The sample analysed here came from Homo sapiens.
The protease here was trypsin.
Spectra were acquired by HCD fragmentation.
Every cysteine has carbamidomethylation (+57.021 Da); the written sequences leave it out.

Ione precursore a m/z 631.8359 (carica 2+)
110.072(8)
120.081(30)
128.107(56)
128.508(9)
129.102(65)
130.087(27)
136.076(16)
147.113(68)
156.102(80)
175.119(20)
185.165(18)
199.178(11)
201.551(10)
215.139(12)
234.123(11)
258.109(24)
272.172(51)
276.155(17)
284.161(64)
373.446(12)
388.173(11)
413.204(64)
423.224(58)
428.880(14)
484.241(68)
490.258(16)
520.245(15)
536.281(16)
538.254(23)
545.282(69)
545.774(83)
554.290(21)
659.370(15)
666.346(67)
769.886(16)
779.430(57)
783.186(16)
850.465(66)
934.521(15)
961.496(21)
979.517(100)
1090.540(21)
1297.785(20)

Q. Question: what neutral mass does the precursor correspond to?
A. 1261.657 Da, the result of (m/z minus 1.00728) times 2.

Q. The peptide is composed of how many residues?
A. The peptide has 10 residues.

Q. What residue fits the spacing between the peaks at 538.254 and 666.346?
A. The interval measures 128.092 and matches lysine (K), residue mass 128.095.

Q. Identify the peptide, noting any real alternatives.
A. [Acetyl]-LQEALKDFEK (prob. 99%)

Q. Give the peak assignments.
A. 147.113 (y1), 276.155 (y2), 423.224 (y3), 538.254 (y4), 666.346 (y5), 779.430 (y6), 850.465 (y7), 979.517 (y8), 490.258 (y8^2+), 554.290 (y9^2+), 156.102 (b1), 284.161 (b2), 413.204 (b3), 484.241 (b4), 129.102 (y1-H2O), 130.087 (y1-NH3), 520.245 (y4-H2O), 961.496 (y8-H2O), 1090.540 (y9-NH3), 545.282 (y9-H2O^2+), 545.774 (y9-NH3^2+), 128.107 (a1), 258.109 (internal-QE), 120.081 (immonium F)

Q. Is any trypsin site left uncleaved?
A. 1; cleavage was missed after K6.

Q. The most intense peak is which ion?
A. Peak m/z 979.517 -> y8: the last 8 residues (EALKDFEK), charge 1+.